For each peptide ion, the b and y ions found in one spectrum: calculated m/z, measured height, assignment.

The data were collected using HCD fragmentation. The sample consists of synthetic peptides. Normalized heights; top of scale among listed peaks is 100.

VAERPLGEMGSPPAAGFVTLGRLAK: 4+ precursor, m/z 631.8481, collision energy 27
147.113	2	y1
171.113	10	b2
218.150	1	y2
277.158	1	b5++
300.155	1	b3
329.224	1	y6++
331.234	1	y3
333.700	1	b6++
362.211	1	b7++
379.748	1	y7++
426.732	14	b8++
429.282	1	y8++
434.263	3	y13+++
456.257	3	b4
466.614	62	y14+++
492.253	7	b9++
495.624	1	y15+++
520.763	10	b10++
531.327	1	y10++
544.357	4	y5
553.309	1	b5
558.312	2	y17+++
564.279	8	b11++
566.846	2	y11++
602.364	3	y12++
612.806	2	b12++
620.333	1	y19+++
650.890	38	y13++
657.441	2	y6
666.393	4	b6
699.417	100	y14++
723.415	4	b7
742.412	3	y22+++
742.933	13	y15++
758.488	6	y7
760.880	1	b16++
771.444	38	y16++
785.427	17	y23+++
809.106	15	y24+++
834.414	1	b17++
836.964	7	y17++
852.457	30	b8
857.557	2	y8
929.996	1	y19++
983.498	4	b9
1004.625	1	y9
1040.519	4	b10
1061.647	2	y10
1127.551	10	b11
1132.684	1	y11
1300.774	1	y13

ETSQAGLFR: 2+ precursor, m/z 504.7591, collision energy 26
175.119	9	y1
231.098	12	b2
282.169	1	y5++
322.187	29	y2
346.198	5	y6++
389.714	12	y7++
435.271	10	y3
440.238	4	y8++
446.188	2	b4
492.293	100	y4
517.225	3	b5
563.330	93	y5
687.331	1	b7
691.389	20	y6
778.421	54	y7
879.468	3	y8

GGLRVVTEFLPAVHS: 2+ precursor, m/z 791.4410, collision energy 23
243.109	100	y2
342.177	16	y3
510.267	73	y5
536.811	6	b10++
585.338	9	b11++
620.856	15	b12++
623.351	7	y6
670.390	10	b13++
738.920	100	b14++
770.420	6	y7
812.462	10	b8
959.531	12	b9
1072.615	63	b10
1240.705	13	b12
1339.773	53	b13

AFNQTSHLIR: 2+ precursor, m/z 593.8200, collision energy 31
175.119	31	y1
219.113	32	b2
288.203	19	y2
313.193	1	y5++
333.156	13	b3
363.716	2	y6++
401.287	21	y3
427.746	7	y7++
461.214	6	b4
484.767	60	y8++
538.346	25	y4
558.301	29	y9++
562.262	3	b5
625.378	61	y5
726.426	100	y6
786.353	3	b7
854.484	47	y7
899.437	7	b8
968.527	73	y8
1012.521	6	b9
1115.596	1	y9

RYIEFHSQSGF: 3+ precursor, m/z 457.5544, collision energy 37
166.086	100	y1
217.132	2	b3++
223.108	17	y2
320.172	12	b2
423.716	24	b6++
433.256	12	b3
467.233	25	b7++
531.262	8	b8++
562.298	60	b4
574.778	5	b9++
709.367	79	b5
846.426	17	b6
933.458	5	b7

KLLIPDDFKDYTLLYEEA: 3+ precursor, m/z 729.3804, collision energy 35
219.098	15	y2
242.186	8	b2
348.140	8	y3
355.270	21	b3
468.354	100	b4
511.203	5	y4
565.407	2	b5
593.329	4	b10++
624.288	1	y5
674.861	4	b11++
680.434	2	b6
725.385	10	b12++
781.927	15	b13++
795.461	6	b7
838.469	7	b14++
920.001	2	b15++
942.529	4	b8
1070.625	2	b9
1185.651	2	b10
1348.715	1	b11

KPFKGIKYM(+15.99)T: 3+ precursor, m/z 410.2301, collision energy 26
120.066	16	y1
226.155	5	b2
267.101	3	y2
336.216	1	b6++
373.223	10	b3
400.263	2	b7++
428.733	7	y7++
430.164	3	y3
481.795	3	b8++
501.318	5	b4
502.268	8	y8++
550.794	100	y9++
555.312	7	b9++
558.259	10	y4
558.340	1	b5
671.343	2	y5
671.424	2	b6
728.365	17	y6
856.460	9	y7
1003.528	3	y8

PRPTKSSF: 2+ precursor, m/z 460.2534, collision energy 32
166.086	78	y1
253.118	65	y2
254.161	100	b2
334.198	49	b6++
377.714	55	b7++
452.262	19	b4
468.245	8	y4
580.357	93	b5
666.346	33	y6
667.389	27	b6

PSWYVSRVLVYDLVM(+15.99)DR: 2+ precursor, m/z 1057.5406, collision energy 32
175.119	100	y1
185.092	6	b2
290.146	9	y2
371.171	13	b3
534.235	12	b4
536.250	5	y4
633.303	8	b5
649.334	61	y5
720.335	5	b6
733.377	14	b12++
764.361	5	y6
876.436	8	b7
927.424	6	y7
975.505	5	b8
1088.589	9	b9
1139.577	9	y9
1187.657	11	b10
1350.720	9	b11
1465.747	100	b12
1578.832	6	b13
1677.900	5	b14
1939.962	11	b16

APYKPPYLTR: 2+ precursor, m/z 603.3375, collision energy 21
169.097	6	b2
175.119	2	y1
332.160	15	b3
373.713	5	y6++
437.761	5	y7++
460.255	36	b4
519.293	10	y8++
567.819	18	y9++
649.367	2	y5
746.420	100	y6
874.515	7	y7
1037.578	6	y8

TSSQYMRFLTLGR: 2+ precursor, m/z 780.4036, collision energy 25
175.119	100	y1
189.087	30	b2
232.140	34	y2
345.224	25	y3
446.272	43	y4
567.241	18	b5
608.295	26	b10++
686.364	35	y11++
706.425	65	y6
854.383	39	b7
1114.535	61	b9
1215.583	22	b10
1328.667	32	b11
1385.688	53	b12

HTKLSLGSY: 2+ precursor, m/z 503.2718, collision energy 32
182.081	100	y1
239.114	26	b2
269.113	59	y2
284.166	1	b5++
326.135	9	y3
340.708	3	b6++
367.209	5	b3
369.219	2	b7++
412.735	14	b8++
439.219	2	y4
480.293	10	b4
526.251	2	y5
567.325	11	b5
639.335	2	y6
680.409	14	b6
737.430	19	b7
767.430	11	y7
824.462	14	b8
868.477	21	y8

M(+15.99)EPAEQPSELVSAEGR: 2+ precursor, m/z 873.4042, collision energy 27
175.119	1	y1
232.140	5	y2
277.085	13	b2
361.183	3	y3
374.138	3	b3
432.220	3	y4
445.175	6	b4
519.252	14	y5
522.770	1	y10++
574.218	11	b5
586.799	1	y11++
618.321	6	y6
651.320	1	y12++
686.839	1	y13++
702.276	18	b6
731.405	5	y7
735.365	100	y14++
799.329	1	b7
799.886	1	y15++
860.447	2	y8
886.361	1	b8
947.479	3	y9
1015.404	1	b9
1044.532	64	y10
1128.488	1	b10
1172.591	15	y11
1227.556	2	b11
1301.633	7	y12
1314.588	1	b12
1372.670	2	y13
1385.625	1	b13
1469.723	13	y14
1514.668	1	b14
1598.766	1	y15

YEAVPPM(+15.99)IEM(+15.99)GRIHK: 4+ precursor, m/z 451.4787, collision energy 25
147.113	19	y1
293.113	27	b2
364.150	35	b3
379.211	5	y6++
415.214	3	y10+++
443.732	26	y7++
447.565	100	y11+++
463.219	36	b4
500.274	54	y8++
560.271	27	b5
573.792	30	y9++
622.318	59	y10++
657.324	4	b6
670.844	49	y11++